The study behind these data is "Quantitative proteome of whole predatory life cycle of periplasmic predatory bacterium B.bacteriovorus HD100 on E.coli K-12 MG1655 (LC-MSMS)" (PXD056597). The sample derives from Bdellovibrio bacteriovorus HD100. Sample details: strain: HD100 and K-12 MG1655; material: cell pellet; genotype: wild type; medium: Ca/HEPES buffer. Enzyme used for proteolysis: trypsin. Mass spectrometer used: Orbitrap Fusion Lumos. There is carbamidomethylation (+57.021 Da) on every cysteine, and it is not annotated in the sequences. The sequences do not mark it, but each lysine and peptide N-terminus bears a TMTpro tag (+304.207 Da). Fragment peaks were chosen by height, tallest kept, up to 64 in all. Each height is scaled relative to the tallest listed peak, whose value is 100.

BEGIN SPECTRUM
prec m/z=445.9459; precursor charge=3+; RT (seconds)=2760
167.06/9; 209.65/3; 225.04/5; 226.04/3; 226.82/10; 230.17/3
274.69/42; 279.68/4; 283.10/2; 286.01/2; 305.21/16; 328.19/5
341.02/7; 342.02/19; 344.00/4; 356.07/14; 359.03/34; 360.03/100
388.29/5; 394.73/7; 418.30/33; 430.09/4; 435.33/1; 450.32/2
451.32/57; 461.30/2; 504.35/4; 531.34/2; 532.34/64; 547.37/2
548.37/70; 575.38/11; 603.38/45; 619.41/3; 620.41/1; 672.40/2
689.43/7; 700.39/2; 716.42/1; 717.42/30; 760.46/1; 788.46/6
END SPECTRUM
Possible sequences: {"LNANAPK": "secure"}
PTMs: only the fixed ones
Theoretical neutral mass: 1334.8167 Da
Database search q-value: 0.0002
Organism: Bdellovibrio bacteriovorus
Fragment ions: 451.32 is y1+, 548.37 is y2+, 274.69 is y2++, 619.41 is y3+, 418.30 is b1+, 532.34 is b2+, 603.38 is b3+, 717.42 is b4+, 788.46 is b5+, 531.34 is y2-NH3+, 716.42 is y4-NH3+, 700.39 is b4-NH3+, 504.35 is a2+, 575.38 is a3+, 689.43 is a4+, 760.46 is a5+, 305.21 is intact tag